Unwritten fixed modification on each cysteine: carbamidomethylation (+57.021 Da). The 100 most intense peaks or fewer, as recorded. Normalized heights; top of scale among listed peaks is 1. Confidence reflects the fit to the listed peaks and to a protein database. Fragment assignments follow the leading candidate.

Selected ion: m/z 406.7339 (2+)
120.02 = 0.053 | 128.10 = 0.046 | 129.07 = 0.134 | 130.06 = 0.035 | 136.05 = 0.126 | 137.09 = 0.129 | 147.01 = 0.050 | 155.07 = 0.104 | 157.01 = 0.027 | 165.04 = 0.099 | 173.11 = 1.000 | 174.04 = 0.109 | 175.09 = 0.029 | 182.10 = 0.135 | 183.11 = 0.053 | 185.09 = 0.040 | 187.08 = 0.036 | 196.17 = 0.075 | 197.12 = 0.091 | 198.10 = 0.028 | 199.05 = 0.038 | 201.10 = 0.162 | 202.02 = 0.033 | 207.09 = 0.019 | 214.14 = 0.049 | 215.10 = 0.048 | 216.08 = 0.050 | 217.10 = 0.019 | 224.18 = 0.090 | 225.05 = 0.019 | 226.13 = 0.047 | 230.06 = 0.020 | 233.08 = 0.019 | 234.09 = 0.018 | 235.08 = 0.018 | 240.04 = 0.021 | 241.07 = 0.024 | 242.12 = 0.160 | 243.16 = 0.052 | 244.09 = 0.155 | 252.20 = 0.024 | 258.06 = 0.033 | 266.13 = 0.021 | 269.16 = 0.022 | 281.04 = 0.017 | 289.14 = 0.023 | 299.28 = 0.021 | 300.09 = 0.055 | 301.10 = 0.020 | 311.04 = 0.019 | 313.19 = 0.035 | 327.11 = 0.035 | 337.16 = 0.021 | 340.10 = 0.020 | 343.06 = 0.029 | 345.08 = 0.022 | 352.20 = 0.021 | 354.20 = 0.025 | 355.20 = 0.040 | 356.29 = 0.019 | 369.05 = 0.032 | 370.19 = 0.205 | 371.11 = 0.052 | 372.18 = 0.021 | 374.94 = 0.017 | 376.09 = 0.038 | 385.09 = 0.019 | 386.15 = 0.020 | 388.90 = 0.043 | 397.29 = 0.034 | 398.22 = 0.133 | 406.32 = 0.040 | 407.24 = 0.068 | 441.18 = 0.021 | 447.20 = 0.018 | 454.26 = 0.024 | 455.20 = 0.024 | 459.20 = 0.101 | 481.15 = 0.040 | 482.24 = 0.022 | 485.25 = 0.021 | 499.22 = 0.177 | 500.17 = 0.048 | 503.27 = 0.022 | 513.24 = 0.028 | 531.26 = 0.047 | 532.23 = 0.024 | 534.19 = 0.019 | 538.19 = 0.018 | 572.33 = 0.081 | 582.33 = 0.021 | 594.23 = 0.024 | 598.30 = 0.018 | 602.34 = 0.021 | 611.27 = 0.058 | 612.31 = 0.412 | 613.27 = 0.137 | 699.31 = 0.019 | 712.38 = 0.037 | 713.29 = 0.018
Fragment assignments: 155.07 = y1 +K[+8.0142], 242.12 = y2 +S, 313.19 = y3 +A, 370.19 = y4 +G, 499.22 = y5 +E, 612.31 = y6 +I, 201.10 = b2 +SI, 137.09 = y1-H2O, 224.18 = y2-H2O, 352.20 = y4-H2O, 173.11 = a2, 371.11 = y4+i, 613.27 = y6+i
Peptide matches:
  SIIEGASK[+8.0142] - confident
Chemical formula: C28[13C]6H61N7[15N]2O13
Monoisotopic mass: 811.4531 Da
Intensity explained: 43%
Cleavages seen: 6 of 7
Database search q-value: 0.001
Protein match: Threonine synthase (THR4, P16120)
Location: 381-388
Organism: Saccharomyces cerevisiae
Neutral mass: 811.453 Da
Order not fixed by the main ion series: S1-I2

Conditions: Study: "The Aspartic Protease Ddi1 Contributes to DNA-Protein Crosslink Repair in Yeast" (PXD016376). The sample was obtained from Saccharomyces cerevisiae. Sample details: material: chromatin fraction. The digesting enzyme was trypsin. Instrument: Orbitrap Fusion, HCD. The fragment scans are low resolution (about ±0.5 m/z).